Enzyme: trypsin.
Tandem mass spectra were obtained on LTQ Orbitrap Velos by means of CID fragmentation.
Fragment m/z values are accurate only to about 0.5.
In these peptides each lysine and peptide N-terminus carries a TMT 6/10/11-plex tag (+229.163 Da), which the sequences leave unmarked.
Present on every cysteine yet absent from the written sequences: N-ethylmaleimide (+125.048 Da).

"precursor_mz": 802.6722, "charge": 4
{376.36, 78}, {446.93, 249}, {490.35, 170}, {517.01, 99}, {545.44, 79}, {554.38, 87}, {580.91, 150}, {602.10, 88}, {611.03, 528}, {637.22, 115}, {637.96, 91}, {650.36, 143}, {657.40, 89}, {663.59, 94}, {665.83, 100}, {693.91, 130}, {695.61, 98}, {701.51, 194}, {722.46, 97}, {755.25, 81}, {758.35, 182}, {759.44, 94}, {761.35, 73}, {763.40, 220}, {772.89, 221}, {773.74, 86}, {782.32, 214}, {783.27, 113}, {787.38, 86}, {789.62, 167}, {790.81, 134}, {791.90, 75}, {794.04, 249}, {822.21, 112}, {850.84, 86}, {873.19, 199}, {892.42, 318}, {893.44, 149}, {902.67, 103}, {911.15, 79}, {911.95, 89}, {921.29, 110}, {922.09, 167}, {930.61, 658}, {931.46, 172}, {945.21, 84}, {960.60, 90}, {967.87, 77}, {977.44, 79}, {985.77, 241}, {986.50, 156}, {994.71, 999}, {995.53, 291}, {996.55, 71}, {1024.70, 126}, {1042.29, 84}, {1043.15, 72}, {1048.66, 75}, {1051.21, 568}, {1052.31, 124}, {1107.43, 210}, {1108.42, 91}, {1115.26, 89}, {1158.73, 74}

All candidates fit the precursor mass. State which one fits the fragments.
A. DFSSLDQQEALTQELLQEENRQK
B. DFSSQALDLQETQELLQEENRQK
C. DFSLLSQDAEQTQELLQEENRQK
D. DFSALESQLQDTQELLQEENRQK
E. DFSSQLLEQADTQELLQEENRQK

It's D: DFSALESQLQDTQELLQEENRQK. Matches among the b and y ions: 8 for A, 10 for B, 11 for C, 20 for D and 10 for E.

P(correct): 99%
Annotation: 376.36 y_1; 517.01 y_6++; 580.91 y_7++; 693.91 y_9++; 873.19 y_12++; 930.61 y_13++; 994.71 y_14++; 663.59 y_14+++; 1051.21 y_15++; 1115.26 y_16++; 1158.73 y_17++; 650.36 b_4; 763.40 b_5; 892.42 b_6; 1107.43 b_8; 611.03 b_9++; 967.87 b_15++; 1024.70 b_16++; 893.44 b_6 13C; 1108.42 b_8 13C